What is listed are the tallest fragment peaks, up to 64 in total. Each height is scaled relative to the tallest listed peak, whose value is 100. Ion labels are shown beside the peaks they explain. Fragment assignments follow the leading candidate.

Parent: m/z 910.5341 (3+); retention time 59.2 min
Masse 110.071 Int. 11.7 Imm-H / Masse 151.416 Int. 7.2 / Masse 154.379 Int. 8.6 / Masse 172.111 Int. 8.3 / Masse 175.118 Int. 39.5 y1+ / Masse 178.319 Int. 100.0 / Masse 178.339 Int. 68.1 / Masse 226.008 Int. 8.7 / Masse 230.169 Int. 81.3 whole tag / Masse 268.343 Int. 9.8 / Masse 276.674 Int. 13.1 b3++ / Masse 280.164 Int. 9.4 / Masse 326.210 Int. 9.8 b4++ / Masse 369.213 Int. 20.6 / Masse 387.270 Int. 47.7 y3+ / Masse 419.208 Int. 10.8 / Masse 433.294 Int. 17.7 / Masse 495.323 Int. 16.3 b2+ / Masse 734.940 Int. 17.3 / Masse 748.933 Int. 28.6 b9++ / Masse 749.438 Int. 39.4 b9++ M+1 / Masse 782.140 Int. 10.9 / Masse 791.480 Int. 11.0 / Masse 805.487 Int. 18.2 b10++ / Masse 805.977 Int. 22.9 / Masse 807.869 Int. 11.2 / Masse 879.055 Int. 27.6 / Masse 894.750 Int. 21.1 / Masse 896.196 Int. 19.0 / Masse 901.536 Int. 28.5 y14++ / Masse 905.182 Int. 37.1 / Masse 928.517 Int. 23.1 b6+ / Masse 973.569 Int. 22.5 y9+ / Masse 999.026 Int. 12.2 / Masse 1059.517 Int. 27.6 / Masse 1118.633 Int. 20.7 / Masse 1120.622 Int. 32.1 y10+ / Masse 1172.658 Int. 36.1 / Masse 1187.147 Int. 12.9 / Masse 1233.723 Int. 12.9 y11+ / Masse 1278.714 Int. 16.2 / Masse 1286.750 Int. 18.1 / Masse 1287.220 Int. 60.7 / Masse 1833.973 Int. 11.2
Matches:
* (+229.16)-KHGVYNPNK(+229.16)IFGVTTLDIVR	probable, 85%
* K(+229.16)HGVYNPNK(+229.16)IFGVTTLDIVR	outside chance, 5%
PTMs: a TMT 6/10/11-plex tag on the N-terminus and a TMT 6/10/11-plex tag on K9; Formula: C120[13C]8H207N31[15N]2O32; Monoisotopic mass: 2728.5794 Da; Cleavages seen: 9 of 19; Neutral mass: 2728.580 Da; Stretches of unproven order: K1-H2, Y5-N6, P7-K9, G12-D17, I18-V19

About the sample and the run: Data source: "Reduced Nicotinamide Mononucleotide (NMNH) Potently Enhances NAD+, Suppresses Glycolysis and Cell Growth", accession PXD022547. Sample species: Homo sapiens. Conditions of this sample: material: cultured cells. The protease used was trypsin. Tandem mass spectra were obtained on Orbitrap Fusion Lumos by means of HCD fragmentation.